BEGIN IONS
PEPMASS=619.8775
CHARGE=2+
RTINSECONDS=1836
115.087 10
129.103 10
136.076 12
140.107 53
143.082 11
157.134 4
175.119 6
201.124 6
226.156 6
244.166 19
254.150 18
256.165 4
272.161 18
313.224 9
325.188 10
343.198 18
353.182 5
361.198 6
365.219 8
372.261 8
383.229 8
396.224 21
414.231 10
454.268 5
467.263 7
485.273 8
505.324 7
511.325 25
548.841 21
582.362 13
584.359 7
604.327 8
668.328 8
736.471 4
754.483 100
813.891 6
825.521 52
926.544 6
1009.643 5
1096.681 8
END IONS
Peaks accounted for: 244.166 y_2 +PK, 372.261 y_3 +K, 754.483 y_6 +PTK(prop), 825.521 y_7 +A, 1009.643 y_8 +K(prop), 505.324 y_8++, 1096.681 y_9 +S, 548.841 y_9++, 584.359 y_10++ +A, 143.082 b_2 +AA, 485.273 b_5 +SK(prop)A, 129.103 y_1-H2O, 226.156 y_2-H2O, 736.471 y_6-H2O, 396.224 b_4-H2O, 467.263 b_5-H2O, 115.087 a_2, 254.150 internal SK(prop)-H2O, 256.165 internal K(prop)A, 272.161 internal SK(prop), 313.224 internal K(prop)K, 325.188 internal ASK(prop)-H2O, 343.198 internal ASK(prop), 365.219 internal PTK(prop)-H2O, 383.229 internal PTK(prop), 454.268 internal K(prop)APT, 511.325 internal PTK(prop)K
Proposed peptide: AASK(prop)APTK(prop)KPK [very likely, 85%]
Modified residues: propionylation on K4 and propionylation on K8
Calculated monoisotopic mass: 1237.7394 Da
Error: +0.8 ppm
Share of listed intensity explained: 75%
Bond coverage: 7 of 10
Source protein: Histone H1.0 (H1-0, P07305)
Position in protein: 129-139
Taxon: Homo sapiens
Measured neutral mass: 1237.740 Da
Residues the ladder does not order: P6-K8, P10-K11

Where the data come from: Sample source (organism): Homo sapiens. Sample details: strain: U2OS; material: cells (histone gel bands from total extract). The peptides come from proteins digested with trypsin. Fragment spectra were generated by HCD and measured on Q Exactive HF.